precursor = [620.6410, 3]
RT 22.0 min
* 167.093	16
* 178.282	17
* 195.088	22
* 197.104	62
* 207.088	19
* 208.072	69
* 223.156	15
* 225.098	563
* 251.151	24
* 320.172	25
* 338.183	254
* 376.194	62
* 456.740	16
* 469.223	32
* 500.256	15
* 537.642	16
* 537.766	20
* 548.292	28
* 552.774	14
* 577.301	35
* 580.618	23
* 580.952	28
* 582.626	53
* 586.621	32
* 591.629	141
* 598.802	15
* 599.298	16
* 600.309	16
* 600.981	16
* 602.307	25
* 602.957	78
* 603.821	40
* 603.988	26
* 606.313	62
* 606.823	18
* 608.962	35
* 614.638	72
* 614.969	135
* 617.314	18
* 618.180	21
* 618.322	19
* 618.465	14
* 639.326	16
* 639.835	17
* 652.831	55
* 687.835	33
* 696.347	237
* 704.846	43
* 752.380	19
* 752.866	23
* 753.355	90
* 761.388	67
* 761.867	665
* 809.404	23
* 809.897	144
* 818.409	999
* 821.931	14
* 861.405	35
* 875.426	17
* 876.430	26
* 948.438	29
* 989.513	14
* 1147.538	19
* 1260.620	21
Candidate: SHLMSTVRSPTASESRN (high, 99%)
Elemental formula: C74H126N26O28S
Monoisotopic mass: 1858.8956 Da
Error: +3.0 ppm
Bonds covered: 10 of 16
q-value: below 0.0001
Species: Homo sapiens
Precursor neutral mass: 1858.901 Da
Residues the ladder does not order: P10-E14, S15-N17
Assigned peaks: y3 +SRN (376.194), y8 (861.405), y9 +S (948.438), y10++ +R (552.774), y11++ +V (602.307), y12++ +T (652.831), y13++ +S (696.347), y14++ +M (761.867), y15++ +L (818.409), y16+++ +H (591.629), b2 +SH (225.098), b3 +L (338.183), b4 +M (469.223), b8++ (456.740), b9++ +S (500.256), y13-NH3++ (687.835), y14-H2O++ (752.866), y14-NH3++ (753.355), y15-H2O++ (809.404), y15-NH3++ (809.897), b2-H2O (207.088), b3-H2O (320.172), a2 (197.104), precursor-H2O+++ (614.638), precursor-NH3+++ (614.969), internal HL-CO (223.156), internal HL (251.151)

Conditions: Species listed for the study: Homo sapiens and Mus musculus. Experimental condition: genotype: JMJD5 wild type. Protease: trypsin. Instrument: Orbitrap Fusion Lumos (fragmentation by HCD).